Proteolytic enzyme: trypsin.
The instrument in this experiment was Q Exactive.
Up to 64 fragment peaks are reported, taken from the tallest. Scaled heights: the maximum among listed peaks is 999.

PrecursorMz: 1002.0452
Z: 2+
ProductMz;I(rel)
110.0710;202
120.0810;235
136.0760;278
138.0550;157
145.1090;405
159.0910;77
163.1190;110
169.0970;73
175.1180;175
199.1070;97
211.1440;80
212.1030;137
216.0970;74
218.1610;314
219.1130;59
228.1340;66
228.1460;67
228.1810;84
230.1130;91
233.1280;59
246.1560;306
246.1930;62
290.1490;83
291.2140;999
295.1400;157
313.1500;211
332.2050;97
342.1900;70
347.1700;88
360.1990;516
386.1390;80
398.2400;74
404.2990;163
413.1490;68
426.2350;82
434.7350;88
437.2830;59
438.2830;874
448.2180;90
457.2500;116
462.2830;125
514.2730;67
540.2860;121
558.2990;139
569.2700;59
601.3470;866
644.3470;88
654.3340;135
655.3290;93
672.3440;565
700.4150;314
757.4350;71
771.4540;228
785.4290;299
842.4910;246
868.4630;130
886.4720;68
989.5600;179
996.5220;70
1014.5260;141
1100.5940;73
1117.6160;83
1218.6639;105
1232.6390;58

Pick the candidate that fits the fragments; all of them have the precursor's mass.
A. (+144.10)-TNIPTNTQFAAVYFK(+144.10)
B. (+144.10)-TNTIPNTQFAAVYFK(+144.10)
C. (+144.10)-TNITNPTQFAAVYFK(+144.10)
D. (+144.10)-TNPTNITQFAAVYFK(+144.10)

D
How many b and y ions does each candidate match? 15 for A, 15 for B, 15 for C and 18 for D.

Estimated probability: 0.99
Identified fragments:
- immonium F, 120.0810
- immonium Y, 136.0760
- whole tag, 145.1090
- int PT, 199.1070
- int NP, 212.1030
- int TN, 216.0970
- a1+, 218.1610
- int FA, 219.1130
- int NI, 228.1340
- int TQ, 230.1130
- b1+, 246.1560
- int FAA, 290.1490
- y1+, 291.2140
- int NPT-H2O, 295.1400
- int NPT, 313.1500
- a2+, 332.2050
- b2-H2O+, 342.1900
- int QFA, 347.1700
- b2+, 360.1990
- int PTNI, 426.2350
- y2+, 438.2830
- int TQFA, 448.2180
- b3+, 457.2500
- b4-H2O+, 540.2860
- b4+, 558.2990
- y3+, 601.3470
- a5+, 644.3470
- b5-H2O+, 654.3340
- b5+, 672.3440
- y4+, 700.4150
- a6+, 757.4350
- y5+, 771.4540
- b6+, 785.4290
- y6+, 842.4910
- b7-H2O+, 868.4630
- b7+, 886.4720
- y7+, 989.5600
- b8-H2O+, 996.5220
- b8+, 1014.5260
- y8-NH3+, 1100.5940
- y8+, 1117.6160
- y9+, 1218.6639
- b10+, 1232.6390